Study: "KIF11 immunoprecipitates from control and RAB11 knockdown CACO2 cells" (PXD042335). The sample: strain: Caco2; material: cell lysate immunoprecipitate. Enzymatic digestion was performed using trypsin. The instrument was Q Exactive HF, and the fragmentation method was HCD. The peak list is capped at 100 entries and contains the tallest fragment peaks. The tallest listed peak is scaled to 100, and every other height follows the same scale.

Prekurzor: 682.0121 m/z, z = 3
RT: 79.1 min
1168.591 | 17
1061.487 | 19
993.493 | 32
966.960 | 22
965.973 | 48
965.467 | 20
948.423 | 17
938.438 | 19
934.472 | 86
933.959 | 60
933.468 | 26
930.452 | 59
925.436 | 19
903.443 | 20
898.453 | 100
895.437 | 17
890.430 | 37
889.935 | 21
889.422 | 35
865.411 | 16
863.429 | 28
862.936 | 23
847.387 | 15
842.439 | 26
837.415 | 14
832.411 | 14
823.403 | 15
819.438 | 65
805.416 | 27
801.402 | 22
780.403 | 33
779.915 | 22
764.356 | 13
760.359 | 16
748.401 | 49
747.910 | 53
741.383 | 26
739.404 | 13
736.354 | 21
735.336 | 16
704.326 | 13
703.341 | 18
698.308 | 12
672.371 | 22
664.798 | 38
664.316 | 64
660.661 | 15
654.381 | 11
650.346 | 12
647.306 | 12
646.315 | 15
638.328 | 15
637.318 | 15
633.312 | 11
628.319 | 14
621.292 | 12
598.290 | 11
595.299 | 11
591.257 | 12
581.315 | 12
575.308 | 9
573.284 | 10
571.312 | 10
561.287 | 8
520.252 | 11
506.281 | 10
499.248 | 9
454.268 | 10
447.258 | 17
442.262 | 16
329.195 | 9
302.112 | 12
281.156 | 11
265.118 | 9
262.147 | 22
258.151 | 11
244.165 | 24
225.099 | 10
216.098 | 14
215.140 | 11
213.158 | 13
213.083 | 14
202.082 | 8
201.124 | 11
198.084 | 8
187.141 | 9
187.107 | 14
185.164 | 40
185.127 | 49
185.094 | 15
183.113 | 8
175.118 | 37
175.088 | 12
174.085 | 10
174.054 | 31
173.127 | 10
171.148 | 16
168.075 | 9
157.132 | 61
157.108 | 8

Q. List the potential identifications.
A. LAADDFRVKYETELAM(ox)R, probability 98%

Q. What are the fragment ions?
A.
- y1, 175.118
- y4, 506.281
- y6, 736.354
- y7, 865.411
- y10^2, 628.319
- y12^2, 779.915
- y13^2, 837.415
- y15^2, 930.452
- y16^2, 965.973
- b2, 185.127
- y1-H2O, 157.108
- y3-CH4SO, 329.195
- y6-CH4SO, 672.371
- y7-H2O, 847.387
- y12-CH4SO^2, 747.910
- y13-CH4SO^2, 805.416
- y15-CH4SO^2, 898.453
- b10-H2O^2, 581.315
- b11-NH3^2, 646.315
- a2, 157.132

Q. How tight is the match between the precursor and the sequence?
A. The m/z should be 682.0105 in theory, so the error is +2.4 ppm.

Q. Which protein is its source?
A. Keratin, type I cytoskeletal 18 (KRT18, P05783), residues 159 to 175.

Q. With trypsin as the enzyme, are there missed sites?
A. 2 (after R7 and K9).